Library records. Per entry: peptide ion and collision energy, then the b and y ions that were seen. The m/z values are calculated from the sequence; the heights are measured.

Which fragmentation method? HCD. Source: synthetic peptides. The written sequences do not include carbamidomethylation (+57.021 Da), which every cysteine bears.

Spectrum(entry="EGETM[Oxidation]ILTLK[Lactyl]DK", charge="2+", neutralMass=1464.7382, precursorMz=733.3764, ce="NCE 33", data=[(1150.639,13,"y9"),(1049.591,18,"y8"),(902.556,70,"y7"),(789.472,100,"y6"),(677.281,7,"b6"),(676.388,87,"y5"),(575.340,39,"y4"),(564.197,7,"b5"),(462.256,49,"y3"),(316.114,5,"b3"),(262.140,38,"y2"),(187.071,10,"b2"),(147.113,20,"y1")])

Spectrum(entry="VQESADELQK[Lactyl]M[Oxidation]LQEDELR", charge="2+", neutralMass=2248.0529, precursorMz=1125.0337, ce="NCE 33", data=[(1490.752,27,"y11"),(1377.668,31,"y10"),(1249.609,51,"y9"),(1049.493,60,"y8"),(902.458,72,"y7"),(789.374,90,"y6"),(661.315,85,"y5"),(532.273,49,"y4"),(417.246,50,"y3"),(357.177,31,"b3"),(288.203,57,"y2"),(228.134,100,"b2"),(175.119,73,"y1")])

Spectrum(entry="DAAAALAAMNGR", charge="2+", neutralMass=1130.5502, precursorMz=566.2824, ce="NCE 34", data=[(945.493,11,"y10"),(874.456,40,"y9"),(803.419,74,"y8"),(786.381,2,"b9"),(732.382,72,"y7"),(619.298,100,"y6"),(584.304,2,"b7"),(548.261,52,"y5"),(513.267,7,"b6"),(477.224,22,"y4"),(400.183,29,"b5"),(366.695,1,"y7 2+"),(346.183,8,"y3"),(329.146,39,"b4"),(258.108,71,"b3"),(232.140,4,"y2"),(187.071,52,"b2"),(175.119,13,"y1")])

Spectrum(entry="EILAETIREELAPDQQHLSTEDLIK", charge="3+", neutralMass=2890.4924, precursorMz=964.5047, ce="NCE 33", data=[(1836.934,16,"y16"),(1708.875,12,"b15"),(1594.807,9,"y14"),(1580.817,39,"b14"),(1523.770,18,"y13"),(1426.717,6,"y12"),(1373.201,5,"b24 2+"),(1368.737,100,"b12"),(1325.190,23,"y23 2+"),(1316.659,29,"b23 2+"),(1311.690,6,"y11"),(1297.700,26,"b11"),(1268.648,22,"y22 2+"),(1260.117,63,"b22 2+"),(1233.130,15,"y21 2+"),(1184.616,39,"b10"),(1183.632,5,"y10"),(1168.608,5,"y20 2+"),(1087.558,8,"b19 2+"),(1055.573,53,"y9"),(1044.042,13,"b18 2+"),(987.500,17,"b17 2+"),(926.531,7,"b8"),(918.514,46,"y8"),(854.449,4,"y15 2+"),(805.430,49,"y7"),(797.907,9,"y14 2+"),(762.389,38,"y13 2+"),(718.398,9,"y6"),(713.862,3,"y12 2+"),(657.345,4,"b6"),(656.349,3,"y11 2+"),(617.350,3,"y5"),(592.812,5,"b10 2+"),(528.290,23,"y9 2+"),(488.308,11,"y4"),(427.255,5,"b4"),(373.281,22,"y3"),(356.218,15,"b3"),(260.197,26,"y2"),(243.134,45,"b2"),(147.113,66,"y1")])

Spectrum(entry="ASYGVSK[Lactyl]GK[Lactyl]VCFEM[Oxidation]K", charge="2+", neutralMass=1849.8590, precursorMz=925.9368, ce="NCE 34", data=[(1086.496,20,"y8"),(1022.515,100,"b9"),(765.378,38,"b7"),(570.259,35,"y4"),(478.230,17,"b5"),(423.191,22,"y3"),(379.161,72,"b4"),(294.148,61,"y2"),(159.076,13,"b2"),(147.113,34,"y1")])

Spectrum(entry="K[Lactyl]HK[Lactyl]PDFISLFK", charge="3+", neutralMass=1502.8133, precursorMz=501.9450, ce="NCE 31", data=[(1210.647,1,"b9"),(1097.563,1,"b8"),(1010.531,2,"b7"),(966.529,3,"y8"),(897.446,25,"b6"),(754.450,25,"y6"),(750.378,31,"b5"),(607.381,40,"y5"),(583.826,4,"y9 2+"),(549.285,3,"b8 2+"),(538.298,76,"b3"),(494.297,100,"y4"),(483.768,7,"y8 2+"),(449.227,9,"b6 2+"),(407.265,14,"y3"),(377.729,2,"y6 2+"),(375.693,37,"b5 2+"),(338.182,48,"b2"),(318.179,5,"b4 2+"),(294.181,64,"y2"),(269.653,3,"b3 2+"),(204.136,7,"y3 2+"),(147.113,43,"y1")])

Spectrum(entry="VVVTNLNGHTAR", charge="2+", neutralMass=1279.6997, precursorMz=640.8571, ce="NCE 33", data=[(1082.570,87,"y10"),(983.502,100,"y9"),(882.454,62,"y8"),(768.411,36,"y7"),(655.327,58,"y6"),(541.789,20,"y10 2+"),(541.284,27,"y5"),(492.254,30,"y9 2+"),(484.263,6,"y4"),(441.731,5,"y8 2+"),(347.204,9,"y3"),(298.213,10,"b3"),(246.156,8,"y2"),(199.144,86,"b2"),(175.119,14,"y1")])